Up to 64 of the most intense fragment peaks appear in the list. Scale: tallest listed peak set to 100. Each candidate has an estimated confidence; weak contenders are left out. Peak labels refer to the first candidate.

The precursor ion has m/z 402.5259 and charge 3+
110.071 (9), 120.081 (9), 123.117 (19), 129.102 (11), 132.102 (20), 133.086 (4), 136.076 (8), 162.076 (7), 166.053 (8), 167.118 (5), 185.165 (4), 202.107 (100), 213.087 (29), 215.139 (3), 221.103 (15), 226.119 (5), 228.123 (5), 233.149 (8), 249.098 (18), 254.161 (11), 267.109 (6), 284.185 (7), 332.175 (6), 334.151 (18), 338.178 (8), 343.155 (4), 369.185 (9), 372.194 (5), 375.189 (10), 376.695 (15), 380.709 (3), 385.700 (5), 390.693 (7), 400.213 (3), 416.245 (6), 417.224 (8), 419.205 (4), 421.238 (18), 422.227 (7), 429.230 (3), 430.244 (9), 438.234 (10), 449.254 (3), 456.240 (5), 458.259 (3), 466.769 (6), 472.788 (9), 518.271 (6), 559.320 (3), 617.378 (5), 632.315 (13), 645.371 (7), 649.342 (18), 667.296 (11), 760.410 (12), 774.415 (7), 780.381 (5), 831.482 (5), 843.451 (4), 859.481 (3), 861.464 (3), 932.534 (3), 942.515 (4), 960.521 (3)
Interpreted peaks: y1+ 166.053, b2+ 267.109, b5++ 343.155, b7++ 456.240, b2-H2O+ 249.098, b5-H2O+ 667.296, b5-H2O++ 334.151, b6-H2O+ 780.381, b6-H2O++ 390.693, imm. H 110.071, imm. F 120.081
Putative peptide: EHFDRILEM[Oxidation]
Confidence in the match: 99%
Other possibilities: none close
Modifications: oxidation on M9; Calculated monoisotopic mass: 1204.5547 Da; Error: +1.0 ppm; Explained intensity: 16%; Backbone bonds with an ion: 4 of 8; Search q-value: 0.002; Organism: Homo sapiens; Measured neutral mass: 1204.556 Da

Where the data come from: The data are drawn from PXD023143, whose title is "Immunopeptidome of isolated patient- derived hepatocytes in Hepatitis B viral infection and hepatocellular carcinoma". The origin of the sample is Homo sapiens. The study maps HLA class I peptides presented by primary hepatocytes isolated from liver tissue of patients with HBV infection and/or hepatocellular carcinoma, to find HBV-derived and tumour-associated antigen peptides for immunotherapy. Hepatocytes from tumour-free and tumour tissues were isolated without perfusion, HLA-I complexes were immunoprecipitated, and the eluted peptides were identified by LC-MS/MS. Conditions of this sample: extract: HLA-I bound peptides (immunoprecipitation). Proteolytic digestion was not part of the sample preparation. Instrument: Orbitrap Fusion Lumos, HCD.